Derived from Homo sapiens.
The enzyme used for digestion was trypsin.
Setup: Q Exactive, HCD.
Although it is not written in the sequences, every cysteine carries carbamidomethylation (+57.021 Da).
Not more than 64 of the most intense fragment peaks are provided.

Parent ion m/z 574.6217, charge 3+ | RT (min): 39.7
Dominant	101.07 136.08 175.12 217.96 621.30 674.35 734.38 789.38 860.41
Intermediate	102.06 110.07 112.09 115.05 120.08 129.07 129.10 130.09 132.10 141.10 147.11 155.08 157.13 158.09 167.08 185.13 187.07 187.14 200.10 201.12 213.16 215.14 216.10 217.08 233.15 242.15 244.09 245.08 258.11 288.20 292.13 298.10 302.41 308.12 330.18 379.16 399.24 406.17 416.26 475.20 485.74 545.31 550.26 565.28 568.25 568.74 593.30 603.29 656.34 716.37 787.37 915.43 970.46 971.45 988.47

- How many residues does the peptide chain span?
  A total of 14 residues.

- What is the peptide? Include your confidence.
  K[+114.0429]SGYAIQADEEQLR
Assignment confidence: almost certain

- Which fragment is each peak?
  175.12: y1
288.20: y2
416.26: y3
545.31: y4
674.35: y5
789.38: y6
860.41: y7
988.47: y8
330.18: b2
550.26: b4
621.30: b5
734.38: b6
158.09: y1-NH3
399.24: y3-NH3
656.34: y5-H2O
970.46: y8-H2O
971.45: y8-NH3
485.74: y8-H2O++
603.29: b5-H2O
716.37: b6-H2O
593.30: a5
157.13: int AI-CO
185.13: int AI
187.07: int AD
200.10: int QA
217.08: int DE-CO
242.15: int IQ
245.08: int DE
258.11: int EQ
292.13: int GYA
308.12: int SGY
379.16: int SGYA
101.07: imm Q
102.06: imm E
112.09: imm R-NH3
136.08: imm Y

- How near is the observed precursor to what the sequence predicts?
  The error is +3.0 ppm, given a calculated m/z of 574.6200.